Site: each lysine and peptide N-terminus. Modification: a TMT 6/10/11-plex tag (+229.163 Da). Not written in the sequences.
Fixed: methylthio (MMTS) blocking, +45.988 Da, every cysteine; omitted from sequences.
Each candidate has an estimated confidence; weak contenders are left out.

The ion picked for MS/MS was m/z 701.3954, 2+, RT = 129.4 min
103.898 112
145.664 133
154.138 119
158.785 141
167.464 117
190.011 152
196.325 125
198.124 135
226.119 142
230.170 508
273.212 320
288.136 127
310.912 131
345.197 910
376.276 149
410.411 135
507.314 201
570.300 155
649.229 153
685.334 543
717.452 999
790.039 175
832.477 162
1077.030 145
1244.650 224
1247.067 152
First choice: DPQDPIMK
Chance of being right: 99%
Next best: none
Modifications: only the fixed ones
Elemental formula: C56[13C]8H106N12[15N]2O18S
Precursor mass error: +1.7 ppm
Intensity explained: 59%
Backbone bonds with an ion: 5 of 7
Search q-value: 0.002
Taxon: Oryctolagus cuniculus
Precursor neutral mass: 1400.776 Da
Peak assignments:
103.898 112 unknown
145.664 133 unknown
154.138 119 unknown
158.785 141 unknown
167.464 117 unknown
190.011 152 unknown
196.325 125 unknown
198.124 135 int. PQ-CO
226.119 142 int. PQ
230.170 508 intact tag
273.212 320 unknown
288.136 127 unknown
310.912 131 unknown
345.197 910 b1
376.276 149 y1
410.411 135 unknown
507.314 201 y2
570.300 155 unknown
649.229 153 unknown
685.334 543 b4
717.452 999 y4
790.039 175 unknown
832.477 162 y5
1077.030 145 unknown
1244.650 224 unknown
1247.067 152 unknown

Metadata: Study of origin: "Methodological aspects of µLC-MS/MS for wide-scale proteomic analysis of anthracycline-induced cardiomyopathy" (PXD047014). Sample origin: Oryctolagus cuniculus. Experimental condition: strain: New Zealand White; material: left ventricular myocardium; tmt channels: daunorubicin-treated and saline control, 3 animals each. Protein digestion was performed with trypsin. Instrument: Q Exactive, HCD.